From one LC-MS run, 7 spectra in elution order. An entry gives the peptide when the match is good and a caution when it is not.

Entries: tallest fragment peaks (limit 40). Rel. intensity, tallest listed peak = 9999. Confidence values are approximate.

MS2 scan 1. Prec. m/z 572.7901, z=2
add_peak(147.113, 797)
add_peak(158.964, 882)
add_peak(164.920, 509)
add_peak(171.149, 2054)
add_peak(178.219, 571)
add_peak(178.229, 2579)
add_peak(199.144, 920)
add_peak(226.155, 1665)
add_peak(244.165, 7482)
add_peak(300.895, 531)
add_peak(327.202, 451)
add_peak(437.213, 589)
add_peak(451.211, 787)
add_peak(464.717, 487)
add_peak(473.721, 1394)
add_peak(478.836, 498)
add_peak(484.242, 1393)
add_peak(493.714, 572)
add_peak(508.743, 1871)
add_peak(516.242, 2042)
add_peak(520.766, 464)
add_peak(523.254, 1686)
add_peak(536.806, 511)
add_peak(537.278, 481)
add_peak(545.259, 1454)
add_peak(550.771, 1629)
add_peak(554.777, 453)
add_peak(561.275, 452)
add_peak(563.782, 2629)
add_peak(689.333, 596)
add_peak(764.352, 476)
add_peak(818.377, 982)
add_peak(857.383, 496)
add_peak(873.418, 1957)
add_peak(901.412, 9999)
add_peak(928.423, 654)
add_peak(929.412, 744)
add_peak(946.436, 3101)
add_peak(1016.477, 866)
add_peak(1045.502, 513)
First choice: not identified

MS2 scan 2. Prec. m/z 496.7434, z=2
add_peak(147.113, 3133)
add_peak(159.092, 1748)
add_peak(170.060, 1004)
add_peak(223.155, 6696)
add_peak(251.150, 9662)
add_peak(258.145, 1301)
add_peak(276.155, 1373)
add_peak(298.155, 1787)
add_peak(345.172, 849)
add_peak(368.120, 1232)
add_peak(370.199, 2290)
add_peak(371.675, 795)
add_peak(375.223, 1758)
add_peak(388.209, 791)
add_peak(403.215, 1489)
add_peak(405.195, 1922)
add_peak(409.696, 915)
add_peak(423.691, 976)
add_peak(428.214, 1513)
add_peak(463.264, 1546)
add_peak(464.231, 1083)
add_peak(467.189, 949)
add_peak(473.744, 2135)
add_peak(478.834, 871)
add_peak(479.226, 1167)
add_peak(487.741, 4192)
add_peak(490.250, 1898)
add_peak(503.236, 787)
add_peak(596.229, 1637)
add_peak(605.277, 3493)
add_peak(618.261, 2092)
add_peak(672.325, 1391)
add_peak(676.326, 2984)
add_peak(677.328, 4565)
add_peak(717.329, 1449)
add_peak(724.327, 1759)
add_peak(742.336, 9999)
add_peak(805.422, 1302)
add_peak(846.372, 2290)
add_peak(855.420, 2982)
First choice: HLHN[+0.9840]DVEK (0.99)
PTMs: deamidation on N4
Elemental formula: C42H65N13O15
Calculated monoisotopic mass: 991.4723 Da
Error: -0.1 ppm
Share of listed intensity explained: 69%
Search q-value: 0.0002
Interpreted peaks:
add_peak(147.113, 3133) <y(1)>
add_peak(159.092, 1748) <?>
add_peak(170.060, 1004) <?>
add_peak(223.155, 6696) <a(2)>
add_peak(251.150, 9662) <b(2)>
add_peak(258.145, 1301) <y(2)-H2O>
add_peak(276.155, 1373) <y(2)>
add_peak(298.155, 1787) <?>
add_peak(345.172, 849) <?>
add_peak(368.120, 1232) <HN[+0.9840]D internal>
add_peak(370.199, 2290) <b(3)-H2O>
add_peak(371.675, 795) <y(6)++>
add_peak(375.223, 1758) <y(3)>
add_peak(388.209, 791) <b(3)>
add_peak(403.215, 1489) <?>
add_peak(405.195, 1922) <?>
add_peak(409.696, 915) <?>
add_peak(423.691, 976) <b(7)++>
add_peak(428.214, 1513) <y(7)++>
add_peak(463.264, 1546) <?>
add_peak(464.231, 1083) <?>
add_peak(467.189, 949) <HN[+0.9840]DV internal>
add_peak(473.744, 2135) <?>
add_peak(478.834, 871) <?>
add_peak(479.226, 1167) <?>
add_peak(487.741, 4192) <parent-H2O++>
add_peak(490.250, 1898) <y(4)>
add_peak(503.236, 787) <b(4)>
add_peak(596.229, 1637) <?>
add_peak(605.277, 3493) <y(5)>
add_peak(618.261, 2092) <b(5)>
add_peak(672.325, 1391) <?>
add_peak(676.326, 2984) <?>
add_peak(677.328, 4565) <?>
add_peak(717.329, 1449) <b(6)>
add_peak(724.327, 1759) <y(6)-H2O>
add_peak(742.336, 9999) <y(6)>
add_peak(805.422, 1302) <?>
add_peak(846.372, 2290) <b(7)>
add_peak(855.420, 2982) <y(7)>

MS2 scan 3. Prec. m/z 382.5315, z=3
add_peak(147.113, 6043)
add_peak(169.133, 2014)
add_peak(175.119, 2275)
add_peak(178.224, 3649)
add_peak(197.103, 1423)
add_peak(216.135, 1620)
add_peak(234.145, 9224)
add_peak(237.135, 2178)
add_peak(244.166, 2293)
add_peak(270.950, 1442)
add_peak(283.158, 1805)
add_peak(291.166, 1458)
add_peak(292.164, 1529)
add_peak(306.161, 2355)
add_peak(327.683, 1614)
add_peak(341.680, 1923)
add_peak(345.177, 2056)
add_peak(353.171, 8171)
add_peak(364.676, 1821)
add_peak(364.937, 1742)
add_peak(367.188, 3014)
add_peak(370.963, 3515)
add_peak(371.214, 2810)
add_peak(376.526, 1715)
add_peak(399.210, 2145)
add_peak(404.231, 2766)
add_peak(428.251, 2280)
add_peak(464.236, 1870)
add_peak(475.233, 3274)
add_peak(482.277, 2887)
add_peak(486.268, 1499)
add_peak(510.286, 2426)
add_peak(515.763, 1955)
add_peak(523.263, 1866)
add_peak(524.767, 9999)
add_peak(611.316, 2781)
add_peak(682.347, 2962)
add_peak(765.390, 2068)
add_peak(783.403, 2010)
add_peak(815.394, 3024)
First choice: PVREEATESK (0.99)
PTMs: none
Elemental formula: C47H80N14O19
Calculated monoisotopic mass: 1144.5724 Da
Error: +0.2 ppm
Share of listed intensity explained: 50%
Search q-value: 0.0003
Interpreted peaks:
add_peak(147.113, 6043) <y(1)>
add_peak(169.133, 2014) <a(2)>
add_peak(175.119, 2275) <?>
add_peak(178.224, 3649) <?>
add_peak(197.103, 1423) <?>
add_peak(216.135, 1620) <y(2)-H2O>
add_peak(234.145, 9224) <y(2)>
add_peak(237.135, 2178) <?>
add_peak(244.166, 2293) <?>
add_peak(270.950, 1442) <?>
add_peak(283.158, 1805) <?>
add_peak(291.166, 1458) <?>
add_peak(292.164, 1529) <?>
add_peak(306.161, 2355) <b(5)++>
add_peak(327.683, 1614) <?>
add_peak(341.680, 1923) <b(6)++>
add_peak(345.177, 2056) <y(3)-H2O>
add_peak(353.171, 8171) <?>
add_peak(364.676, 1821) <?>
add_peak(364.937, 1742) <?>
add_peak(367.188, 3014) <?>
add_peak(370.963, 3515) <?>
add_peak(371.214, 2810) <?>
add_peak(376.526, 1715) <parent-H2O+++>
add_peak(399.210, 2145) <?>
add_peak(404.231, 2766) <?>
add_peak(428.251, 2280) <?>
add_peak(464.236, 1870) <y(4)>
add_peak(475.233, 3274) <y(8)++>
add_peak(482.277, 2887) <b(4)>
add_peak(486.268, 1499) <?>
add_peak(510.286, 2426) <?>
add_peak(515.763, 1955) <y(9)-H2O++>
add_peak(523.263, 1866) <?>
add_peak(524.767, 9999) <y(9)++>
add_peak(611.316, 2781) <b(5)>
add_peak(682.347, 2962) <b(6)>
add_peak(765.390, 2068) <b(7)-H2O>
add_peak(783.403, 2010) <b(7)>
add_peak(815.394, 3024) <?>

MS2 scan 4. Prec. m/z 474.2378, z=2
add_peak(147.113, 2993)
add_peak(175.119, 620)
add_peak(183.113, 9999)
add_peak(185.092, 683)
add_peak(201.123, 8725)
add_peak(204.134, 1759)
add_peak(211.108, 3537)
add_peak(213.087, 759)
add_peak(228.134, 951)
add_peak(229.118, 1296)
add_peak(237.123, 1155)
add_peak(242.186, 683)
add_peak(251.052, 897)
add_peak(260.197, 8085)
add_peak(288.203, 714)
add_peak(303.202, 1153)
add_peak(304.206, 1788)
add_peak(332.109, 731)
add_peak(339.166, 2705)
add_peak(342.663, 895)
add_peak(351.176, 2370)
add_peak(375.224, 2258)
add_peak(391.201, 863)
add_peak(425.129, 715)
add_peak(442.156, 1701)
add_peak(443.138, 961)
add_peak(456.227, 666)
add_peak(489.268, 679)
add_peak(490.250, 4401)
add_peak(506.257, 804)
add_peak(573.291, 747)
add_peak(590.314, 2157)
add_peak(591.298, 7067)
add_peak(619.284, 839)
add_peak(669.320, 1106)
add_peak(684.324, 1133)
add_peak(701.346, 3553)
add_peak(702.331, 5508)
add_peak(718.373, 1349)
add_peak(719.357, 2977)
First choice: EVQTN[+0.9840]DLK (0.99)
PTMs: deamidation on N5
Elemental formula: C39H66N10O17
Calculated monoisotopic mass: 946.4607 Da
Error: +0.3 ppm
Share of listed intensity explained: 64%
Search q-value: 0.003
Interpreted peaks:
add_peak(147.113, 2993) <y(1)>
add_peak(175.119, 620) <?>
add_peak(183.113, 9999) <?>
add_peak(185.092, 683) <?>
add_peak(201.123, 8725) <a(2)>
add_peak(204.134, 1759) <?>
add_peak(211.108, 3537) <b(2)-H2O>
add_peak(213.087, 759) <?>
add_peak(228.134, 951) <VQ internal>
add_peak(229.118, 1296) <b(2)>
add_peak(237.123, 1155) <?>
add_peak(242.186, 683) <y(2)-H2O>
add_peak(251.052, 897) <?>
add_peak(260.197, 8085) <y(2)>
add_peak(288.203, 714) <?>
add_peak(303.202, 1153) <?>
add_peak(304.206, 1788) <?>
add_peak(332.109, 731) <TN[+0.9840]D internal>
add_peak(339.166, 2705) <b(3)-H2O>
add_peak(342.663, 895) <?>
add_peak(351.176, 2370) <y(6)-H2O++>
add_peak(375.224, 2258) <y(3)>
add_peak(391.201, 863) <?>
add_peak(425.129, 715) <?>
add_peak(442.156, 1701) <?>
add_peak(443.138, 961) <?>
add_peak(456.227, 666) <?>
add_peak(489.268, 679) <?>
add_peak(490.250, 4401) <y(4)>
add_peak(506.257, 804) <?>
add_peak(573.291, 747) <y(5)-H2O>
add_peak(590.314, 2157) <?>
add_peak(591.298, 7067) <y(5)>
add_peak(619.284, 839) <?>
add_peak(669.320, 1106) <?>
add_peak(684.324, 1133) <?>
add_peak(701.346, 3553) <y(6)-H2O>
add_peak(702.331, 5508) <y(6)-NH3>
add_peak(718.373, 1349) <?>
add_peak(719.357, 2977) <y(6)>

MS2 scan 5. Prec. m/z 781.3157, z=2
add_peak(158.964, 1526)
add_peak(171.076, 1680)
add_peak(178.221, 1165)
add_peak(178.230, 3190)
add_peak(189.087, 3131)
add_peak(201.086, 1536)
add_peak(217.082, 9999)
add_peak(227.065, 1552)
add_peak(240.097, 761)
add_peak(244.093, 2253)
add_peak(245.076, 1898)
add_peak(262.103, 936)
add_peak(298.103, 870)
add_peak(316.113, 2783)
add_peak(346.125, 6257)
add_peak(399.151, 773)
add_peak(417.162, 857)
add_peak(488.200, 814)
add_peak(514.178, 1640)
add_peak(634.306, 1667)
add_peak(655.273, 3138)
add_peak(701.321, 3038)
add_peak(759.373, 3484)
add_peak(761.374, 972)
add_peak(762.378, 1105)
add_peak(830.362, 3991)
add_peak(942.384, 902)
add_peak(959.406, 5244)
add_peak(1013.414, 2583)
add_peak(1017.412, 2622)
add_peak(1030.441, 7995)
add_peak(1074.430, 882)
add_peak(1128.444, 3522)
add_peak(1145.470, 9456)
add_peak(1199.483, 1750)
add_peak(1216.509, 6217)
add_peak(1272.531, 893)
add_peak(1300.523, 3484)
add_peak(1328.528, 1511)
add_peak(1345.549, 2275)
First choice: TDEADAEERGPEEN (0.99)
PTMs: none
Elemental formula: C60H92N18O31
Calculated monoisotopic mass: 1560.6176 Da
Error: -0.5 ppm
Share of listed intensity explained: 82%
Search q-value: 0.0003
Interpreted peaks:
add_peak(158.964, 1526) <?>
add_peak(171.076, 1680) <?>
add_peak(178.221, 1165) <?>
add_peak(178.230, 3190) <?>
add_peak(189.087, 3131) <a(2)>
add_peak(201.086, 1536) <EA internal>
add_peak(217.082, 9999) <b(2)>
add_peak(227.065, 1552) <?>
add_peak(240.097, 761) <?>
add_peak(244.093, 2253) <y(2)-H2O>
add_peak(245.076, 1898) <y(2)-NH3>
add_peak(262.103, 936) <y(2)>
add_peak(298.103, 870) <DEA-H2O internal>
add_peak(316.113, 2783) <DEA internal>
add_peak(346.125, 6257) <b(3)>
add_peak(399.151, 773) <b(4)-H2O>
add_peak(417.162, 857) <b(4)>
add_peak(488.200, 814) <y(4)>
add_peak(514.178, 1640) <b(5)-H2O>
add_peak(634.306, 1667) <?>
add_peak(655.273, 3138) <?>
add_peak(701.321, 3038) <y(6)>
add_peak(759.373, 3484) <?>
add_peak(761.374, 972) <?>
add_peak(762.378, 1105) <?>
add_peak(830.362, 3991) <y(7)>
add_peak(942.384, 902) <y(8)-NH3>
add_peak(959.406, 5244) <y(8)>
add_peak(1013.414, 2583) <y(9)-NH3>
add_peak(1017.412, 2622) <b(9)>
add_peak(1030.441, 7995) <y(9)>
add_peak(1074.430, 882) <b(10)>
add_peak(1128.444, 3522) <y(10)-NH3>
add_peak(1145.470, 9456) <y(10)>
add_peak(1199.483, 1750) <y(11)-NH3>
add_peak(1216.509, 6217) <y(11)>
add_peak(1272.531, 893) <a(12)>
add_peak(1300.523, 3484) <b(12)>
add_peak(1328.528, 1511) <y(12)-NH3>
add_peak(1345.549, 2275) <y(12)>

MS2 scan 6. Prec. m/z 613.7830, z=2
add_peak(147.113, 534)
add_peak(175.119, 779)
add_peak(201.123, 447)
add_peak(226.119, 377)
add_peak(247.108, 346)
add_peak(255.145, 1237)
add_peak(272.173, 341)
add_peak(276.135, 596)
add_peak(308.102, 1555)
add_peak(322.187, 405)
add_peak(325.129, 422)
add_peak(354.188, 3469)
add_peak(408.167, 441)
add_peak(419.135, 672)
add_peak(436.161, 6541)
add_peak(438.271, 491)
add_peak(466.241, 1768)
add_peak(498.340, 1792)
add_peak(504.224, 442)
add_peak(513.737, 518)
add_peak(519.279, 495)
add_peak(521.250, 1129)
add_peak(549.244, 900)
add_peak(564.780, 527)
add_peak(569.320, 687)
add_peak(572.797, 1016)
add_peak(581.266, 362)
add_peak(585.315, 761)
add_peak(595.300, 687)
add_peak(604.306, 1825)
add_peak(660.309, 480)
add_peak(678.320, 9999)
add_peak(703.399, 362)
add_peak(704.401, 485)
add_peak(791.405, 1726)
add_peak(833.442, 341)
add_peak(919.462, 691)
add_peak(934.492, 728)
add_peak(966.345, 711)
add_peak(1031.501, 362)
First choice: RC[+47.9847]QLPDGSFR (0.90)
PTMs: trioxidation on C2
Elemental formula: C49H79N17O18S
Calculated monoisotopic mass: 1225.5510 Da
Error: +0.4 ppm
Share of listed intensity explained: 58%
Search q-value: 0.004
Interpreted peaks:
add_peak(147.113, 534) <?>
add_peak(175.119, 779) <y(1)>
add_peak(201.123, 447) <?>
add_peak(226.119, 377) <?>
add_peak(247.108, 346) <?>
add_peak(255.145, 1237) <?>
add_peak(272.173, 341) <?>
add_peak(276.135, 596) <?>
add_peak(308.102, 1555) <b(2)>
add_peak(322.187, 405) <y(2)>
add_peak(325.129, 422) <?>
add_peak(354.188, 3469) <?>
add_peak(408.167, 441) <a(3)>
add_peak(419.135, 672) <b(3)-NH3>
add_peak(436.161, 6541) <b(3)>
add_peak(438.271, 491) <?>
add_peak(466.241, 1768) <y(4)>
add_peak(498.340, 1792) <?>
add_peak(504.224, 442) <?>
add_peak(513.737, 518) <?>
add_peak(519.279, 495) <?>
add_peak(521.250, 1129) <a(4)>
add_peak(549.244, 900) <b(4)>
add_peak(564.780, 527) <?>
add_peak(569.320, 687) <?>
add_peak(572.797, 1016) <?>
add_peak(581.266, 362) <y(5)>
add_peak(585.315, 761) <?>
add_peak(595.300, 687) <?>
add_peak(604.306, 1825) <?>
add_peak(660.309, 480) <y(6)-H2O>
add_peak(678.320, 9999) <y(6)>
add_peak(703.399, 362) <?>
add_peak(704.401, 485) <?>
add_peak(791.405, 1726) <y(7)>
add_peak(833.442, 341) <?>
add_peak(919.462, 691) <y(8)>
add_peak(934.492, 728) <?>
add_peak(966.345, 711) <?>
add_peak(1031.501, 362) <?>

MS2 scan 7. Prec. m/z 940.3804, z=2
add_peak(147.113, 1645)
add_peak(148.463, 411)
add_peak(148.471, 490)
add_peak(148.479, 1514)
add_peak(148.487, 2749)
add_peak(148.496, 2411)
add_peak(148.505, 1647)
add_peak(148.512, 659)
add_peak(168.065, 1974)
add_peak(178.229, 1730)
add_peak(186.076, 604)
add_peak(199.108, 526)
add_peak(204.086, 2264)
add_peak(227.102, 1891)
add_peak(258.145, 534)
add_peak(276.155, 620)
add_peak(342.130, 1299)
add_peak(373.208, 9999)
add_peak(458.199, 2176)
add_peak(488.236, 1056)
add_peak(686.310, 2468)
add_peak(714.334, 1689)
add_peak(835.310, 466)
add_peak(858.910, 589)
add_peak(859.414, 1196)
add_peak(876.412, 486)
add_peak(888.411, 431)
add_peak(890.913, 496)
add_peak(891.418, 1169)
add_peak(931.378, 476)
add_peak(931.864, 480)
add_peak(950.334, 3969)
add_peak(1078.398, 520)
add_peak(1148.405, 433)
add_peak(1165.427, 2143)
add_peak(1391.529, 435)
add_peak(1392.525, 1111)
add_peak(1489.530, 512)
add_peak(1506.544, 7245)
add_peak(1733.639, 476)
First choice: RGEDIDC[+45.9877]DQSPEDPEK at M+1 (0.99)
PTMs: methylthio (MMTS) blocking on C7
Elemental formula: C73H115N21O33S2
Calculated monoisotopic mass: 1877.7408 Da
Share of listed intensity explained: 65%
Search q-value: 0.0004
Interpreted peaks:
add_peak(147.113, 1645) <y(1)>
add_peak(148.463, 411) <?>
add_peak(148.471, 490) <?>
add_peak(148.479, 1514) <?>
add_peak(148.487, 2749) <?>
add_peak(148.496, 2411) <?>
add_peak(148.505, 1647) <?>
add_peak(148.512, 659) <?>
add_peak(168.065, 1974) <?>
add_peak(178.229, 1730) <?>
add_peak(186.076, 604) <?>
add_peak(199.108, 526) <PE-CO internal>
add_peak(204.086, 2264) <?>
add_peak(227.102, 1891) <PE internal>
add_peak(258.145, 534) <y(2)-H2O>
add_peak(276.155, 620) <y(2)>
add_peak(342.130, 1299) <PED internal>
add_peak(373.208, 9999) <y(3)>
add_peak(458.199, 2176) <b(4)>
add_peak(488.236, 1056) <y(4)>
add_peak(686.310, 2468) <b(6)>
add_peak(714.334, 1689) <y(6)>
add_peak(835.310, 466) <b(7)>
add_peak(858.910, 589) <?>
add_peak(859.414, 1196) <?>
add_peak(876.412, 486) <?>
add_peak(888.411, 431) <?>
add_peak(890.913, 496) <?>
add_peak(891.418, 1169) <?>
add_peak(931.378, 476) <parent-NH3++>
add_peak(931.864, 480) <?>
add_peak(950.334, 3969) <b(8)>
add_peak(1078.398, 520) <b(9)>
add_peak(1148.405, 433) <b(10)-NH3>
add_peak(1165.427, 2143) <b(10)>
add_peak(1391.529, 435) <b(12)>
add_peak(1392.525, 1111) <b(12) isotope>
add_peak(1489.530, 512) <b(13)-NH3>
add_peak(1506.544, 7245) <b(13)>
add_peak(1733.639, 476) <?>

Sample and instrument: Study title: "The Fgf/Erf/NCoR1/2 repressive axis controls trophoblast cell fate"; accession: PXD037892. Derived from Mus musculus. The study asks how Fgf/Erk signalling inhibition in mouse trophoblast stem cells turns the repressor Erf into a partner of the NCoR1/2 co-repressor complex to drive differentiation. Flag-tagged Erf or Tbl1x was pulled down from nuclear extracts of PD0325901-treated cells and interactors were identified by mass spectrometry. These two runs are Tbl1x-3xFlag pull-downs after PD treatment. The sample: strain: TSGFP trophoblast stem cell line; material: trophoblast stem cells; genotype: Tbl1x-3xFlag overexpression; treatment: PD0325901; dose: 3 µM; extract: anti-FLAG co-immunoprecipitation of nuclear extract, on-bead digest; method: Orbitrap Fusion Lumos. Proteins were subjected to digestion with trypsin. Fragmentation used: HCD.